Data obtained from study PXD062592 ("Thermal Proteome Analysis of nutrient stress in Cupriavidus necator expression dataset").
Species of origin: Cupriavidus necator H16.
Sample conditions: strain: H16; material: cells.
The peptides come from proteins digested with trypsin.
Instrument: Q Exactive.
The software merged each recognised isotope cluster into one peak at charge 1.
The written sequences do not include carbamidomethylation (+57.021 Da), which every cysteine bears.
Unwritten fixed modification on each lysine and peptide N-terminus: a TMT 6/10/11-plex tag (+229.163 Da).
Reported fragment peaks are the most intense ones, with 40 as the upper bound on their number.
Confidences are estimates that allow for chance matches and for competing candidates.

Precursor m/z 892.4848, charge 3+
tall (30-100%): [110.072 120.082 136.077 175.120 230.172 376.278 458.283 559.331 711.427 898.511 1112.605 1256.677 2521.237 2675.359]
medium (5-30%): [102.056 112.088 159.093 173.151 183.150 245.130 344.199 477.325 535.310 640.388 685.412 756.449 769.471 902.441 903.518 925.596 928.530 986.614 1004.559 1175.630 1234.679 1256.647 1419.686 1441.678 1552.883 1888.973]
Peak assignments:
immonium Y 136.077
tag ion 230.172
y1+ 376.278
immonium F 120.082
y4+ 711.427
b4+ 685.412
b9+ 1175.630
b6+ 903.518
y3+ 640.388
b5+ 756.449
y2+ 477.325
y7-NH3++ 535.310
immonium E 102.056
b7+ 1004.559
Peptide candidates:
1. VQLDAFTNGEVDAVYLAYTK (0.85)
2. VQLDAFTNGEVDAVYIAYTK (0.05)
These differ only by I and L, which have the same mass.
Calculated monoisotopic mass: 2674.4260 Da; Explained intensity: 39%; Backbone bonds with an ion: 9 of 19; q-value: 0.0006; Organism: Cupriavidus necator; Residues the ladder does not order: V1-D4, N8-G9, E10-L16